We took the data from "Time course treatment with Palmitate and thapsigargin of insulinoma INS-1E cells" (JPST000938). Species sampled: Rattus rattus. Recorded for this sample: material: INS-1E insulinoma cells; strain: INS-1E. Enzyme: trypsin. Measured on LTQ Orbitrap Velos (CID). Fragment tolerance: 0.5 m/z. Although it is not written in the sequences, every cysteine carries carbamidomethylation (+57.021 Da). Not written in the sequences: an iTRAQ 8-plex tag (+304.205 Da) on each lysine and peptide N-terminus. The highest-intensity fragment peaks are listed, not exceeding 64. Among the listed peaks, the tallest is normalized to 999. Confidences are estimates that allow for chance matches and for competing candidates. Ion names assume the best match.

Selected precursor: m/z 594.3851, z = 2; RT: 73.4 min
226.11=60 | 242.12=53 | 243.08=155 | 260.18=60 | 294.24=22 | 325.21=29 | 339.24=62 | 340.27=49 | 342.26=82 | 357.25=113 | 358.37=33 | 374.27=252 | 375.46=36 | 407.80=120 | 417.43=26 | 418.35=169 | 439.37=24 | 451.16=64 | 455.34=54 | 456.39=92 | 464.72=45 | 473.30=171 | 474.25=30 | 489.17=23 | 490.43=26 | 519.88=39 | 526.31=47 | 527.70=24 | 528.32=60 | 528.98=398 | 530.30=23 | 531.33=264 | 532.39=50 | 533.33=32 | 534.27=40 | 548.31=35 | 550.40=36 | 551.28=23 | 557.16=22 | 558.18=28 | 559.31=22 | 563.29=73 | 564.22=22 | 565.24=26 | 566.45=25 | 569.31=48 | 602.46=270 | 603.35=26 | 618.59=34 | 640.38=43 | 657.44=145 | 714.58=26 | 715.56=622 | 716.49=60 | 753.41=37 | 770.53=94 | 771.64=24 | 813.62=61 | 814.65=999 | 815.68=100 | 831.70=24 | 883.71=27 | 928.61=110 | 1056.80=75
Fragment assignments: y2 +QL = 260.18, y3 +N = 374.27, y4 +V = 473.30, y6 +AL = 657.44, y7 +L = 770.53, b1 +L = 418.35, b2 +L = 531.33, b3 +A = 602.46, b4 +L = 715.56, b5 +V = 814.65, b6 +N = 928.61, b7 +Q = 1056.80, y3-17 = 357.25, y4-18 = 455.34, y4-17 = 456.39, y6-17 = 640.38, y3-17 iso1 = 358.37, y3 iso1 = 375.46, y4 iso1 = 474.25, b2 iso1 = 532.39, b3 iso1 = 603.35, b4 iso1 = 716.49, y7 iso1 = 771.64, b5 iso1 = 815.68
Peptide: LLALVNQL, 99%
Calculated mass: 1186.7592 Da
Bonds covered: 7 of 7
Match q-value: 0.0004
Source protein: DNA mismatch repair protein (Msh6, D4A0U9)
Observed mass: 1186.756 Da
Stretches of unproven order: none